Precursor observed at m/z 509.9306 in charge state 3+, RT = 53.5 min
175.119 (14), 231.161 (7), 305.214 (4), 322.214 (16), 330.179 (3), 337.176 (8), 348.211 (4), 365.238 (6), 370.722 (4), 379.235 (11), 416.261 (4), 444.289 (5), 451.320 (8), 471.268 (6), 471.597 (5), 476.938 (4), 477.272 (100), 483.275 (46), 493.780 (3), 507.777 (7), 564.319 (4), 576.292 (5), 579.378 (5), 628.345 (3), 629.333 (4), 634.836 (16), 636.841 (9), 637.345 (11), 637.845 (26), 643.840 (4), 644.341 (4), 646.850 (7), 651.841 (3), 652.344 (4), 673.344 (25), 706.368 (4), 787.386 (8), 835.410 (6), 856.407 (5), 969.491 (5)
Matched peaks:
175.12,y1 +R
416.26,y3 +IQ
576.29,y4 +C[Carbamidomethyl]
673.34,y5 +P
337.18,y5++
787.39,y6 +N
231.16,b1++ +[TMTpro]-R
856.41,y7-H3PO4
969.49,y8-H3PO4
322.21,b3-H3PO4++
379.24,b4-H3PO4++
507.78,b6-H3PO4++
564.32,b7-H3PO4++
628.35,b8-H3PO4++
477.27,precursor-H3PO4+++
305.21,tag ion
Best match: [TMTpro]-RLS[Phospho]NPC[Carbamidomethyl]IQR - 0.99
Mods: a TMTpro tag on the N-terminus, phosphorylation on S3 and carbamidomethylation on C6 | Formula: C54[13C]7H108N19[15N]2O20PS | Matched intensity: 54% | Cleavages seen: 6 of 8 | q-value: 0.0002 | Taxon: Mus musculus | Precursor neutral mass: 1526.770 Da

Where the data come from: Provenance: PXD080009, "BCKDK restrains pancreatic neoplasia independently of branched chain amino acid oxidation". The sample was prepared from Mus musculus. Mouse pancreas tissue from a KRAS G12D PanIN model was analysed to study the role of BCKDK and BCKDH complex loss in pancreatic neoplasia. Phosphopeptides were enriched and quantified with TMT 16-plex labelling. The sample: material: pancreas tissue; extract: phosphopeptide enrichment (Fe-NTA). Enzyme used for proteolysis: trypsin. Acquisition: HCD on Orbitrap Fusion Lumos.